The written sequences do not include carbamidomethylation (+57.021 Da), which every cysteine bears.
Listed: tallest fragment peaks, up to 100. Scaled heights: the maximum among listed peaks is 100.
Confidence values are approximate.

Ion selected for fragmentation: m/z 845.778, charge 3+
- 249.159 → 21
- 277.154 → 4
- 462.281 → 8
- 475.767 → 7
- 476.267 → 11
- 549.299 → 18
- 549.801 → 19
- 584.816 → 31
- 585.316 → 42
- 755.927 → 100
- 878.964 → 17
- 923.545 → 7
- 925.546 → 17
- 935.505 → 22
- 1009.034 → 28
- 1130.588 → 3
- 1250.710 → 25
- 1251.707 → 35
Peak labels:
| m/z | ion |
|---|---|
| 923.55 | y7 |
| 462.28 | y7²⁺ |
| 755.93 | y12²⁺ |
| 878.96 | y14²⁺ +MD |
| 935.51 | y15²⁺ +L |
| 1009.03 | y16²⁺ +F |
| 277.15 | b2 +YL |
| 249.16 | a2 |
Plausible peptides:
  YLNQFLMDPYVIDLPWPVRR | 90%
PTMs: none
Calculated mass: 2534.3144 Da
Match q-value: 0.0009
Precursor neutral mass: 2534.312 Da
Residues the ladder does not order: Y1-L2, N3-Q4, M7-D8, P9-D13, L14-R20

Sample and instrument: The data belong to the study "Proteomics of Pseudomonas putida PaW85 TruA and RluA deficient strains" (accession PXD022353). Origin (species): Pseudomonas putida KT2440. Recorded for this sample: strain: PaW85 (KT2440 isogenic); material: whole cells; genotype: wild type; medium: M9 glucose + casamino acids; time: mid-log phase. Protease for the digest: trypsin. Instrument used: LTQ Orbitrap XL.